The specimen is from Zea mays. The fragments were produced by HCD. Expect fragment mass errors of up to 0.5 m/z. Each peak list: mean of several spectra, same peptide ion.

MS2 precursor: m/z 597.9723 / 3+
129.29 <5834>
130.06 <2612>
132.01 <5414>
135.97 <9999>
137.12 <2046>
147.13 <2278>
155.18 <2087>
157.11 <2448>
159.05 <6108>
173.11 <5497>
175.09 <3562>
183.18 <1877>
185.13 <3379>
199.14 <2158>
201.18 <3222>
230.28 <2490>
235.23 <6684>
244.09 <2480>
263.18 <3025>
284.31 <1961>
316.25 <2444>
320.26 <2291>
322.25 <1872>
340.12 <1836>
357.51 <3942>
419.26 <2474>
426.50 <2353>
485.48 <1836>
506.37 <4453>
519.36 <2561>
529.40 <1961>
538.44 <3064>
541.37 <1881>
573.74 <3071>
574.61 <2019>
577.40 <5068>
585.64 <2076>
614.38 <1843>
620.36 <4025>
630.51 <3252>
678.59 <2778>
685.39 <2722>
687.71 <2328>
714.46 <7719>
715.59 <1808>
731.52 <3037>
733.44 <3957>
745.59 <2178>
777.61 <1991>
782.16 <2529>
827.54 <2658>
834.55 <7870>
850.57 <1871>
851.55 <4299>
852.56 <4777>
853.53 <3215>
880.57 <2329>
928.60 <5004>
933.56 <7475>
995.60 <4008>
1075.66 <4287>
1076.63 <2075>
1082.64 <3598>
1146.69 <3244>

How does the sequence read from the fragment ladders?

The precursor m/z of 597.9723 at charge 3+ translates to a neutral mass of 1790.895 Da.

y ladder (C-terminus first), start = water + proton (19.018):
y1 175.09: +156.07 = R
y2 322.25: +147.16 = F
y3 419.26: +97.01 = P
y4 506.37: +87.11 = S
y5 577.40: +71.03 = A
y6 714.46: +137.06 = H
y7 827.54: +113.08 = L/I
y8 928.60: +101.06 = T
y9 1075.66: +147.06 = F
y10 1146.69: +71.03 = A
Last y ion to MH+: 645.21 = an unassigned stretch

From a start of one proton (1.007), the b ions read from the N-terminal end:
b2 159.05: +158.04 = possibly A + S, or G + T
b3 230.28: +71.23 = A

Joining the ladders at b 230.28 and y 1146.69: 415.94 = an unassigned stretch

Combined: {158.04}A{415.94}AFTLHASPFR. These steps give only the mass of each gap. L stands for leucine or isoleucine, which have the same mass.

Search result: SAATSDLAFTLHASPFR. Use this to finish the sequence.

SA accounts for the 158.04 gap (calc. 158.069).
TSDL accounts for the 415.94 gap (calc. 416.191).
The peptide's calculated mass is 1790.895 Da.

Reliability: 99%
What each peak is: {"y1": 175.09, "y2": 322.25, "y3": 419.26, "y4": 506.37, "y5": 577.40, "y6": 714.46, "y7": 827.54, "y8": 928.60, "y9": 1075.66, "y9^2": 538.44, "y10": 1146.69, "y10^2": 573.74, "y11^2": 630.51, "y13^2": 731.52, "y14^2": 782.16, "b2": 159.05, "b3": 230.28, "y9-H2O^2": 529.40, "b14-H2O^2": 678.59, "b14^2 or y12^2": 687.71, "y6+i": 715.59, "y9+i": 1076.63}